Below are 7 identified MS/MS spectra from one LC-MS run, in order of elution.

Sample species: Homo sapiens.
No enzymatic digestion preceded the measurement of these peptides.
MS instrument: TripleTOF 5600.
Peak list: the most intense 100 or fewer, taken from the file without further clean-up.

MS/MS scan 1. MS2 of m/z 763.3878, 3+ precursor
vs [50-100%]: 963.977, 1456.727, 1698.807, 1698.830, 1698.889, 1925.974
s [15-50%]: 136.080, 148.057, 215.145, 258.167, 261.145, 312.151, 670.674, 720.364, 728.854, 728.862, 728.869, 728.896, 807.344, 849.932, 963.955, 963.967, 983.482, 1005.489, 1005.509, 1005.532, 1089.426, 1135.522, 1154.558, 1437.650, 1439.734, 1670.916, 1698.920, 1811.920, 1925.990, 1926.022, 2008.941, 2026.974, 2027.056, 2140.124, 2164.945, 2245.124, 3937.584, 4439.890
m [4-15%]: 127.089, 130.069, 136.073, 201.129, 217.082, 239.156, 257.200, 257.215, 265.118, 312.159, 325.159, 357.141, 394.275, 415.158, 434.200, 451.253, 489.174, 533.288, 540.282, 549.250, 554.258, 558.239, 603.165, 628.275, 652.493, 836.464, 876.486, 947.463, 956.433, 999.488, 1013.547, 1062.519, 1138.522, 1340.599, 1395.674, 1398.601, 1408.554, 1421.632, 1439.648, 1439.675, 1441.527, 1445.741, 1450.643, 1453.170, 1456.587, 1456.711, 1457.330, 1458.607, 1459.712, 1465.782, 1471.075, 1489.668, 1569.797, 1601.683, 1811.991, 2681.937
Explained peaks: y2 = 261.145; y8 = 947.463; y12 = 1395.674; b9^2 = 540.282; b12 = 1456.727; b12^2 = 728.869; b13 = 1569.797; b14 = 1698.889; b14^2 = 849.932; b15 = 1811.920; b16^2 = 963.977; b7-NH3 = 876.486; b12-NH3 = 1439.734; b12-NH3^2 = 720.364; b17-H2O^2 = 1005.509; b18-NH3^2 = 1062.519; immonium Y = 136.073
Peptide: VWPRRPTGEVYDIEIDTLE
Match confidence: secure
Intensity explained: 28% | Source protein: Alpha-2-HS-glycoprotein (AHSG, P12763)

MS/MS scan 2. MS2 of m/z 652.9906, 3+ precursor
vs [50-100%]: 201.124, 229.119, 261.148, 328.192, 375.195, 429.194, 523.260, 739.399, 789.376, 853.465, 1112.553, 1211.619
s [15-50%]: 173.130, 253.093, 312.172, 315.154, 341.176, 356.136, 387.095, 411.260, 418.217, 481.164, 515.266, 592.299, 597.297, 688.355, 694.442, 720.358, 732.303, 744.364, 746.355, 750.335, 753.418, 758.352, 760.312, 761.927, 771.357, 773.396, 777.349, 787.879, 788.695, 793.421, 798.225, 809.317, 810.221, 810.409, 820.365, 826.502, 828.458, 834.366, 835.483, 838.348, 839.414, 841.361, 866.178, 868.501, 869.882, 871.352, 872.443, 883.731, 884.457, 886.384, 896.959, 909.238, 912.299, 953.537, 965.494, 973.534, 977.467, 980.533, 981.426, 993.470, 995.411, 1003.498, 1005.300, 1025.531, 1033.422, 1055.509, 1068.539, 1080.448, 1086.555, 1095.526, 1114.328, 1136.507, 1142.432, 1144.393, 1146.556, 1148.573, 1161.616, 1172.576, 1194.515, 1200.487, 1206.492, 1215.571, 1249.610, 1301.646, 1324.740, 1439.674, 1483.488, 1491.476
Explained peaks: y2 = 261.148; y6 = 746.355; b6 = 739.399; b7 = 853.465; b9 = 1055.509; b10 = 1112.553; b11 = 1211.619; b13^2 = 720.358; y8-H2O = 884.457; b10-NH3 = 1095.526; b11-H2O^2 = 597.297
Peptide: FILHDINSDGVLDEQEL
Match confidence: probable
Intensity explained: 16% | Source protein: Nucleobindin-1 (NUCB1, Q02818)

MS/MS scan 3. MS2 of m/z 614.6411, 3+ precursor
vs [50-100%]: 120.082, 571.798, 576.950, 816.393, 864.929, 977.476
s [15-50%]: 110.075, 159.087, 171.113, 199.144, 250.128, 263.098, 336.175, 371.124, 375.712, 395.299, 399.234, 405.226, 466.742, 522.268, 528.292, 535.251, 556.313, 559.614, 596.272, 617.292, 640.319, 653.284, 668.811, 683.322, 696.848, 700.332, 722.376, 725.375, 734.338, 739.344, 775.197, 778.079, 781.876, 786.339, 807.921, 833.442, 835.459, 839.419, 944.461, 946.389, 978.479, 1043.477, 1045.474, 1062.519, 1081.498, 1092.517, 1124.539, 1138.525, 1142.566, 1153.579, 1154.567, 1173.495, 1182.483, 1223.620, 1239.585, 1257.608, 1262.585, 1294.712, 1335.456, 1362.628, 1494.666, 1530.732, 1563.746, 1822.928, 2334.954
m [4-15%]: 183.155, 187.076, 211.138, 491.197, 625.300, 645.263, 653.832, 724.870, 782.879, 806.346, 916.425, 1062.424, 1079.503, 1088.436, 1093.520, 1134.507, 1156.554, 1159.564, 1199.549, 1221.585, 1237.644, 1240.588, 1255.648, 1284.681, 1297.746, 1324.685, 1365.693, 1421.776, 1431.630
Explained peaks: y9^2 = 571.798; y10 = 1257.608; y12 = 1530.732; y13^2 = 816.393; y14^2 = 864.929; y14^3 = 576.950; b6 = 700.332; b9 = 1156.554; b11^2 = 696.848; y2-NH3 = 263.098; y10-H2O = 1239.585; immonium F = 120.082; y10-H2O 13C = 1240.588
Peptide: LPTSWDWRNVHGINF
Match confidence: secure
Intensity explained: 25% | Source protein: Dipeptidyl peptidase 1 (CTSC, P53634)

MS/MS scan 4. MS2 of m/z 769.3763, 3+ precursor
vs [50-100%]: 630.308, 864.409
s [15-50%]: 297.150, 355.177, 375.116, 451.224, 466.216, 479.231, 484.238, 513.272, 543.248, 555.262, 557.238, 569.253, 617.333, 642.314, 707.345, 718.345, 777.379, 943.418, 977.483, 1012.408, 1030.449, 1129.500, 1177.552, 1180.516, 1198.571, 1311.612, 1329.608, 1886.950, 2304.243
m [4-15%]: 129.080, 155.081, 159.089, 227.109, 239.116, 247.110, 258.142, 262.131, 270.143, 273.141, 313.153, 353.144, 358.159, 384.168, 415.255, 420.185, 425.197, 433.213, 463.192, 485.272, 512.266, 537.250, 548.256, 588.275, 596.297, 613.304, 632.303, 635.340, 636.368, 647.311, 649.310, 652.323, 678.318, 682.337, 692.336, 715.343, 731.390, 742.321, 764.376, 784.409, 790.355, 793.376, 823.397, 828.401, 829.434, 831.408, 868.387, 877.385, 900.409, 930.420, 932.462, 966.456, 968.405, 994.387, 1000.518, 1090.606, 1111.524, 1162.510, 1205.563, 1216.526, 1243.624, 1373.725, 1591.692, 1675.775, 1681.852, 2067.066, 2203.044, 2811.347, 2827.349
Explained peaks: y5 = 630.308; y6 = 777.379; y7 = 864.409; y8 = 977.483; b5 = 543.248; b6 = 642.314; b7 = 828.401; b8 = 943.418; b9 = 1030.449; b10 = 1129.500; b11 = 1216.526; b12 = 1329.608; b10-H2O = 1111.524; b12-H2O = 1311.612; internal PEKE = 484.238; immonium W = 159.089
Peptide: SPKDDVWDSVSIISFPEKEQ
Match confidence: secure
Intensity explained: 29% | Source protein: Interferon gamma receptor 2 (IFNGR2, P38484)

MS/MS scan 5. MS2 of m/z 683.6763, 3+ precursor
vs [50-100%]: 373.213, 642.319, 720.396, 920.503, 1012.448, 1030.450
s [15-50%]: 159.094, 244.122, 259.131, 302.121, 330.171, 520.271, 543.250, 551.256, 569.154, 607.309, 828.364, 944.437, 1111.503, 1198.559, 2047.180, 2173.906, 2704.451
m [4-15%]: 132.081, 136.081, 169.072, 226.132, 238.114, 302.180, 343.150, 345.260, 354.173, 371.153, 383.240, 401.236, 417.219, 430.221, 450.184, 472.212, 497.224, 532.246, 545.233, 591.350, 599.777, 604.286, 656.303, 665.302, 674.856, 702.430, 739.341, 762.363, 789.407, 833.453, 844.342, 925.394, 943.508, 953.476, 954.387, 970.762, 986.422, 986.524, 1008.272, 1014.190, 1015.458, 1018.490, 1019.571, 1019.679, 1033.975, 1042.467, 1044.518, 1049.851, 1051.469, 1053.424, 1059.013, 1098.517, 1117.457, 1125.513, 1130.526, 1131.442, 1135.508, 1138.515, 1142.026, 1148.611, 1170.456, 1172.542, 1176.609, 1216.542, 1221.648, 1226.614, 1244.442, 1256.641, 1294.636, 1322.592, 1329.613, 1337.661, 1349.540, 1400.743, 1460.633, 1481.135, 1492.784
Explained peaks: y3 = 373.213; y4 = 520.271; y5 = 607.309; y6 = 720.396; y8 = 920.503; y9 = 1019.571; y11 = 1221.648; b5 = 543.250; b6 = 642.319; b8^2 = 472.212; b9 = 1030.450; b11 = 1216.542; b12 = 1329.613; y2-NH3 = 259.131; b8-H2O = 925.394; b9-H2O = 1012.448; b10-H2O = 1111.503; b11-H2O = 1198.559; b11-H2O^2 = 599.777; b12-H2O^2 = 656.303; immonium W = 159.094
Peptide: SPKDDVWDSVSIISFPEK
Match confidence: secure
Intensity explained: 47% | Source protein: Interferon gamma receptor 2 (IFNGR2, P38484)

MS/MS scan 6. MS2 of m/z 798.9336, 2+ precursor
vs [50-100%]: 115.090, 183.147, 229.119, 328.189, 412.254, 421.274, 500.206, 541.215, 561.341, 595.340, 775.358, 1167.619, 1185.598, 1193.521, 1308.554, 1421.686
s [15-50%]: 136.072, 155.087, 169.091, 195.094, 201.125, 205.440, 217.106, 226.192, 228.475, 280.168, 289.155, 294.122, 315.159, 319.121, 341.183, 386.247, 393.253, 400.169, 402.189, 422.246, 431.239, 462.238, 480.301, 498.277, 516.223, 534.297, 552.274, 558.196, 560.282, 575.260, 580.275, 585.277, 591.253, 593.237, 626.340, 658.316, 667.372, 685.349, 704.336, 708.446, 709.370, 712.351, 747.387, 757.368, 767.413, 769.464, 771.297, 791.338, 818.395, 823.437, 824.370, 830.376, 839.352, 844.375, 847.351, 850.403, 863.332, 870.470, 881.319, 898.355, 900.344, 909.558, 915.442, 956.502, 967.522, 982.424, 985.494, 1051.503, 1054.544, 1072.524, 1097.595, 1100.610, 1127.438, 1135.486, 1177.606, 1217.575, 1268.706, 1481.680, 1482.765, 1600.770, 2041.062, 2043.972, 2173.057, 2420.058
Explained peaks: y4 = 412.254; y9 = 909.558; b2 = 229.119; b3 = 328.189; b5 = 560.282; b7 = 775.358; b9 = 985.494; b10 = 1072.524; b11 = 1185.598; b14 = 1482.765; b7-H2O = 757.368; b10-H2O = 1054.544; b11-H2O = 1167.619; a2 = 201.125
Peptide: DIVMTQSPLSLPVTP-[Amidated]
Match confidence: secure
Intensity explained: 18% | Source protein: Immunoglobulin kappa variable 2D-28 (IGKV2D-28, P01615)

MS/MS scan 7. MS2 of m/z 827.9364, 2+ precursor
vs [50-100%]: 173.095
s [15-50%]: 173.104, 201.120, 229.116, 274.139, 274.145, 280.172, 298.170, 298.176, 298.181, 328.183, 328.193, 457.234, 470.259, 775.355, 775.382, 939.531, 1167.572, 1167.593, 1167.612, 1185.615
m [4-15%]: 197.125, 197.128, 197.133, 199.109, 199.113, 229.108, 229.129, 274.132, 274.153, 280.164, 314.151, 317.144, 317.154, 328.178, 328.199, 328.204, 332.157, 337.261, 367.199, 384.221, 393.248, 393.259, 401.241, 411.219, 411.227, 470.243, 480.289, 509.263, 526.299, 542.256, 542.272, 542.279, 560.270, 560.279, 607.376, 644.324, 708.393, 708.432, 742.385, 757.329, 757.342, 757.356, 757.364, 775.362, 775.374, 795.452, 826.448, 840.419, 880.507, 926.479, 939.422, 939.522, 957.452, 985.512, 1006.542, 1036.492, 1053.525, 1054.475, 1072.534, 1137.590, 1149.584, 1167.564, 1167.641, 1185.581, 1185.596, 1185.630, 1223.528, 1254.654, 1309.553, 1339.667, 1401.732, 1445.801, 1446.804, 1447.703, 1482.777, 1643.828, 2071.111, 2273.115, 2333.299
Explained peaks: y2 = 173.095; y3 = 274.139; y5 = 470.259; y9 = 880.507; b2 = 229.116; b3 = 328.183; b5 = 560.279; b7 = 775.362; b9 = 985.512; b10 = 1072.534; b11 = 1185.615; b14 = 1482.777; b5-H2O = 542.272; b7-H2O = 757.356; b11-H2O = 1167.612; a2 = 201.120; internal SPL-H2O = 280.164; internal SPL = 298.176; internal TQS = 317.144; internal PLSLPV = 607.376
Peptide: DIVMTQSPLSLPVTPG
Match confidence: secure
Intensity explained: 31% | Source protein: Immunoglobulin kappa variable 2D-28 (IGKV2D-28, P01615)